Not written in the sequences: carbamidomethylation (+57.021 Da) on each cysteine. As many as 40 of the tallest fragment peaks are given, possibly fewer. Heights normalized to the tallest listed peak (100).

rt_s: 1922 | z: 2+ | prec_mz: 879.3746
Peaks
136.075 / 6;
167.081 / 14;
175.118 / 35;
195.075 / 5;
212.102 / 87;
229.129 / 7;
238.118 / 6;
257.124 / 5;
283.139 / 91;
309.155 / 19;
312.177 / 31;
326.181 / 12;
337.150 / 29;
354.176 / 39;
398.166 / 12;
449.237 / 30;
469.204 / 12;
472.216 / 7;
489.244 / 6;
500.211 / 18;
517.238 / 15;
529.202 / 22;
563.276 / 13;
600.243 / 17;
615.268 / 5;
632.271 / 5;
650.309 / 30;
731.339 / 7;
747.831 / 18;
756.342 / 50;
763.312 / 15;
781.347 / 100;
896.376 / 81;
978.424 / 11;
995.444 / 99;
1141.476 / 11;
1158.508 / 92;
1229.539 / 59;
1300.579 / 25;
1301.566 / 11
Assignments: {"y1+": 175.118, "y2+": 312.177, "y3+": 449.237, "y4+": 563.276, "y5+": 650.309, "y6+": 781.347, "y7+": 896.376, "y8+": 995.444, "y9+": 1158.508, "y10+": 1229.539, "y10++": 615.268, "y11+": 1300.579, "y13++": 756.342, "b5+": 529.202, "b6+": 600.243, "b7+": 763.312, "y8-NH3+": 978.424, "y9-NH3+": 1141.476, "y13-NH3++": 747.831, "int PN": 212.102, "int NAA": 257.124, "int PNA": 283.139, "int PNAA": 354.176, "int DPNA": 398.166, "int PNAAY": 517.238, "immonium Y": 136.075}
Peptide: MDPNAAYVN(+0.98)MSNHHR
Assignment confidence: 0.99
Modifications: deamidation on N9
Formula: C72H108N24O24S2
Calculated mass: 1756.7410 Da
Intensity explained: 86%
Protein match: Corticosteroid-binding globulin (SERPINA6, P08185)
Protein positions: 23-37
Species: Homo sapiens
Neutral mass: 1756.735 Da
Order not fixed by the main ion series: M1-D2, P3-N4

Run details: Sample organism: Homo sapiens. Fragmentation type: HCD.